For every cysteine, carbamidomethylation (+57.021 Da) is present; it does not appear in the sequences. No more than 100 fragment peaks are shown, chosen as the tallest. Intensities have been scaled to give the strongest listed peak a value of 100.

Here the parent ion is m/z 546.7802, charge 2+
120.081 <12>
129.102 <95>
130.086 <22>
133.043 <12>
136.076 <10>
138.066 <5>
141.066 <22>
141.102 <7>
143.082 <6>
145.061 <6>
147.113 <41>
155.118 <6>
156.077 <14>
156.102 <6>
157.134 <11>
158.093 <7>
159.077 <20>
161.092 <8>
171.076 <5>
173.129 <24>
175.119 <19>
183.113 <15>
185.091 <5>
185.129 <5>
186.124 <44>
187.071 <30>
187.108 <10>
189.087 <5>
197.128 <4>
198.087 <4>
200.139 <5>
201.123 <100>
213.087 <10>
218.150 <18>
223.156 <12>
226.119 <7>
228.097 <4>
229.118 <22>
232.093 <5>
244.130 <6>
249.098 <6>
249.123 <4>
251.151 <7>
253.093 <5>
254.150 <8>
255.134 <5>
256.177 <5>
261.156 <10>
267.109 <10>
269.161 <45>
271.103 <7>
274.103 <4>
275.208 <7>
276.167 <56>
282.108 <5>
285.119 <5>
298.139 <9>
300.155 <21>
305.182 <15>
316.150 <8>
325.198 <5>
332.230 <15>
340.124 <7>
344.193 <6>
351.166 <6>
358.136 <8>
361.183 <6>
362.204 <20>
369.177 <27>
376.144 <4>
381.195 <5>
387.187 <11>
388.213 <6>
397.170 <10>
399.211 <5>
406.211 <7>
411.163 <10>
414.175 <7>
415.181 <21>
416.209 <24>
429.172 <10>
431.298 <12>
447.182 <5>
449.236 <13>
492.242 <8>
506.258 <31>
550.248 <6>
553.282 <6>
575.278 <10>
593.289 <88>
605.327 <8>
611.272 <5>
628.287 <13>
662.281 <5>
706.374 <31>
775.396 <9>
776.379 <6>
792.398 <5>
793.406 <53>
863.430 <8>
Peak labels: 147.113 is y1 +K; 218.150 is y2 +A; 305.182 is y3 +S; 362.204 is y4 +G; 449.236 is y5 +S; 506.258 is y6 +G; 593.289 is y7 +S; 706.374 is y8 +I; 793.406 is y9 +S; 187.071 is b2 +AD; 300.155 is b3 +I; 387.187 is b4 +S; 129.102 is y1-H2O; 130.086 is y1-NH3; 200.139 is y2-H2O; 201.123 is y2-NH3; 344.193 is y4-H2O; 575.278 is y7-H2O; 775.396 is y9-H2O; 776.379 is y9-NH3; 369.177 is b4-H2O; 159.077 is a2; 232.093 is internal-SGS; 298.139 is internal-DIS-H2O; 316.150 is internal-DIS
Candidate: ADISISGSGSAK
Match probability: 0.99
Monoisotopic mass: 1091.5459 Da
Bond coverage: 10 of 11
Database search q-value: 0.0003
Order not fixed by the main ion series: A1-D2

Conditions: The sample originates from Treponema denticola ATCC 35405. Conditions of this sample: strain: ATCC 35405. Proteolytic enzyme: trypsin. Instrument used: Q Exactive. Fragmentation used: HCD.